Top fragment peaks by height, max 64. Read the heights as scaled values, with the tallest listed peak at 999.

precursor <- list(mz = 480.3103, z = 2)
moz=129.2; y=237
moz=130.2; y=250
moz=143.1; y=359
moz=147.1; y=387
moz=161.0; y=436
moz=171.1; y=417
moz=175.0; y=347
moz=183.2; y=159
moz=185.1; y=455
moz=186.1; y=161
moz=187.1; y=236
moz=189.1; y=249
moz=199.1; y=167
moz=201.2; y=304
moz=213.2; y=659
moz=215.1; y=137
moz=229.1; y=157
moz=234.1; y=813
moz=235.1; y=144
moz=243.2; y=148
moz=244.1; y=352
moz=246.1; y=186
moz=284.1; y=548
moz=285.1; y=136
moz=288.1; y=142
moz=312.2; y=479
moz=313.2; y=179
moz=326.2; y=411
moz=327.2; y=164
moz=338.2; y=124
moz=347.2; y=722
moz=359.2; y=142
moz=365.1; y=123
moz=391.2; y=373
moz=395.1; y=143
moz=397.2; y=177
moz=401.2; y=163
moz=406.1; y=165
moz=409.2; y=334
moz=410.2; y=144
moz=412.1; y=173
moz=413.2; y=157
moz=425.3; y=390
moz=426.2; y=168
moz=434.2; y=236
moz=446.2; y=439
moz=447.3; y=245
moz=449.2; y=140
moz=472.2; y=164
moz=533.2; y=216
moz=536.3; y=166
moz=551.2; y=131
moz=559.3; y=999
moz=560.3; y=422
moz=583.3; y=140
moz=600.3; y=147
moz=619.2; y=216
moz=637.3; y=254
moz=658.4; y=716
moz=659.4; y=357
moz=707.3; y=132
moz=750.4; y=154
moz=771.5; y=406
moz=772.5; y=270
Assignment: STLVIVISK
Estimated probability: 0.99
Monoisotopic mass: 958.6063 Da; Mass error: -0.2 ppm; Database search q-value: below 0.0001; Source protein: Glucose-6-phosphate isomerase (pgi, Q10XI2); Organism: Trichodesmium erythraeum; Residues the ladder does not order: S1-T2
Fragment assignments: [(147.1, "y1"), (161.0, "a2"), (171.1, "b2-H2O"), (189.1, "b2"), (234.1, "y2"), (284.1, "b3-H2O"), (347.2, "y3"), (401.2, "b4"), (446.2, "y4"), (559.3, "y5"), (560.3, "y5 isotope"), (658.4, "y6"), (659.4, "y6 isotope"), (771.5, "y7")]

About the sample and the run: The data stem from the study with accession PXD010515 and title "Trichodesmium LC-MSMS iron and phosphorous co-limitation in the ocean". organism=Trichodesmium erythraeum IMS101. The sample: strain: IMS101. The sample was digested using trypsin. Recorded on Orbitrap Fusion. Low-resolution MS/MS; allow 0.5 m/z on fragment masses.